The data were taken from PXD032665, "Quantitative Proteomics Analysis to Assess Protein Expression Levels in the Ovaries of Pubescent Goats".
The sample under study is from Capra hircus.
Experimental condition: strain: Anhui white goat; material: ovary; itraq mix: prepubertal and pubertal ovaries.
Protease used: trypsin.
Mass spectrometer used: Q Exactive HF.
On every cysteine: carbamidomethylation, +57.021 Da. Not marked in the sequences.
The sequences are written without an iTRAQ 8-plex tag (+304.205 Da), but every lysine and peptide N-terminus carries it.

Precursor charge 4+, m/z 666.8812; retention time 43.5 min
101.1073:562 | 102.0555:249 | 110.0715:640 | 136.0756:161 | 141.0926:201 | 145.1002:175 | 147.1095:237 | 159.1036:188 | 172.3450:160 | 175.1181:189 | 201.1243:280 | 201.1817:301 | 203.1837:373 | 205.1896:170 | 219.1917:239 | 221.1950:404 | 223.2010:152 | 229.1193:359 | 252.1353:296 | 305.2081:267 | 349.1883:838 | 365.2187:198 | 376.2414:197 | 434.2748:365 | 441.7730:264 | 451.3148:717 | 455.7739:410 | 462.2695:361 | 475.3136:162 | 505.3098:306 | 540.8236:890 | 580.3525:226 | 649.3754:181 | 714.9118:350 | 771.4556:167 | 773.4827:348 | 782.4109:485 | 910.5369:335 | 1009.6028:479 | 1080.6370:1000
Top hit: AVVAQHVAPPPGIVEIDSEK (prob. 0.99)
Mods: only the fixed ones; Precursor error: -5.7 ppm; Cleavages seen: 11 of 19; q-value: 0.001
Interpreted peaks: 451.3148 is y1, 580.3525 is y2, 782.4109 is y4, 376.2414 is b1, 475.3136 is b2, 773.4827 is b5, 910.5369 is b6, 455.7739 is b6(2+), 1009.6028 is b7, 505.3098 is b7(2+), 1080.6370 is b8, 540.8236 is b8(2+), 714.9118 is b12(2+), 771.4556 is b13(2+), 649.3754 is y3-H2O, 365.2187 is VAPP internal, 462.2695 is PPPGI internal, 102.0555 is immonium E, 110.0715 is immonium H, 305.2081 is tag ion